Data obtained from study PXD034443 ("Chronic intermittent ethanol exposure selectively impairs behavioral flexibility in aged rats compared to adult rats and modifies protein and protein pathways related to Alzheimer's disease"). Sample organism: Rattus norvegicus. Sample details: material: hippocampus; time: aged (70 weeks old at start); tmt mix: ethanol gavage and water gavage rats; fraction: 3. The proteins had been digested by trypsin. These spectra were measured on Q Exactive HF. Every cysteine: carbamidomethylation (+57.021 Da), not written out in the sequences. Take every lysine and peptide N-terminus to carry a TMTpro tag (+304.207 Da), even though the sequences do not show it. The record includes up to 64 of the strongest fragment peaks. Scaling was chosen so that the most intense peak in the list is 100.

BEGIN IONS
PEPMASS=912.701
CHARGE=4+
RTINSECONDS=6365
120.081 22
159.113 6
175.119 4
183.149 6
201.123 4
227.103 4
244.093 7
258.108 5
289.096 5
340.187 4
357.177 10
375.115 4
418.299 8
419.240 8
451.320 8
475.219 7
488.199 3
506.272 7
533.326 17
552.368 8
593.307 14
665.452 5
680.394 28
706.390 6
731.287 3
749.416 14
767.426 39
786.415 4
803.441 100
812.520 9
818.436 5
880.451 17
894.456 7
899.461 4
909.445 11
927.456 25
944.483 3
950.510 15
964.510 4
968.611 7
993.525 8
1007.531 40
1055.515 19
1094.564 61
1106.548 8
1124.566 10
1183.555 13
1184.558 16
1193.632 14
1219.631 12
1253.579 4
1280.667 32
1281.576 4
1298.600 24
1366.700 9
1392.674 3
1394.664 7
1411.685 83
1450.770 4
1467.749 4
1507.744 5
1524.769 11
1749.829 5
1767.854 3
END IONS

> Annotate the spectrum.
803.441 [y7] | 1411.685 [b9] | 1094.564 [y10] | 1007.531 [y9] | 767.426 [b4] | 1280.667 [y12] | 680.394 [b3] | 927.456 [b5] | 1298.600 [b8] | 120.081 [immonium F] | 1055.515 [b6] | 533.326 [b2] | 1184.558 [b7] | 950.510 [y8] | 593.307 [y5] | 749.416 [b4-H2O] | 1193.632 [y11] | 1524.769 [b10] | 909.445 [b5-H2O] | 357.177 [int ENL] | 418.299 [b1] | 419.240 [y3] | 1394.664 [b9-NH3] | 244.093 [int EN] | 506.272 [y4] | 706.390 [y6] | 258.108 [int QE] | 1749.829 [b12-H2O] | 1507.744 [b10-NH3] | 289.096 [int CQ] | 175.119 [y1] | 786.415 [y7-NH3] | 899.461 [a5] | 1450.770 [y14] | 201.123 [int LS] | 1281.576 [b8-NH3] | 375.115 [int SDDG] | 1767.854 [b12]

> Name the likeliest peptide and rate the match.
LDFSCQENLLQDLSDDGISVSGFPLSSPFR
Conf.: firm, 99%

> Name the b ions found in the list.
b1, b2, b3, b4, b5, b6, b7, b8, b9, b10 and b12.

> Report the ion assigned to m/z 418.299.
m/z 418.299 is assigned as b1, that is, the first residue (L), charge 1+.

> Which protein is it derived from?
Trafficking protein particle complex subunit 9 (Trappc9, E9PU02), residues 787 to 816; it is shared, with other genes numbering 1.